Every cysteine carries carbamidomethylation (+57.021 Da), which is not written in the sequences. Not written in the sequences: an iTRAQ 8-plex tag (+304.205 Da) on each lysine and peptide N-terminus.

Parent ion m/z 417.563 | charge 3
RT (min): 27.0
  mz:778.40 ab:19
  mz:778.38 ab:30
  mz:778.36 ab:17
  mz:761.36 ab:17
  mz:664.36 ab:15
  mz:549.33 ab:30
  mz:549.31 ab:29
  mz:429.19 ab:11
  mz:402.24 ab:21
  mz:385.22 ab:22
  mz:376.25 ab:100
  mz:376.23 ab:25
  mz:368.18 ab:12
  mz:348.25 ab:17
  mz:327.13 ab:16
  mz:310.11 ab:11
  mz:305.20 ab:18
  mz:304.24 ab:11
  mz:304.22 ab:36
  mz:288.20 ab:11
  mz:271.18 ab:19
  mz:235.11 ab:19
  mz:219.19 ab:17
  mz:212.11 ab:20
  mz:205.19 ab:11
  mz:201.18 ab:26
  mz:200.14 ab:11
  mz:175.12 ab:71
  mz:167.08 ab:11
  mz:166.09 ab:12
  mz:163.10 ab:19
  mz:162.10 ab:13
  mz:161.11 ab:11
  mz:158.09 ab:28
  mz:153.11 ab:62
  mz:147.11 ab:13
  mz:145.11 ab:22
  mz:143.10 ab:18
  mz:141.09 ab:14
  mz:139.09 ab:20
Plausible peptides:
- APNDFNLR | 99%
Modified residues: only the fixed ones; Elemental formula: C48[13C]7H87N16[15N]O16; Explained intensity: 40%; Backbone bonds with an ion: 6 of 7; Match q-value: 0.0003; Protein: Alpha-1,4 glucan phosphorylase (PYGL, A0ABI7WQR6); Residues: 249-256; Residues the ladder does not order: N3-D4
Annotated peaks: [(175.12, "y1"), (288.20, "y2"), (402.24, "y3"), (549.31, "y4"), (778.38, "y6"), (376.25, "b1"), (158.09, "y1-NH3"), (271.18, "y2-NH3"), (385.22, "y3-NH3"), (761.36, "y6-NH3"), (348.25, "a1")]

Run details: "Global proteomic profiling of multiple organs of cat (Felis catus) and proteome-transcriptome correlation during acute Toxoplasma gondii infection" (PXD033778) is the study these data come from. The sample was prepared from Felis catus. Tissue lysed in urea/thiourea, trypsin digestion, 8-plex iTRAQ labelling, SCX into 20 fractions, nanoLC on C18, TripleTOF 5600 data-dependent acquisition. The sample: time: 7 days post-infection. The digesting enzyme was trypsin. Spectra from TripleTOF 5600.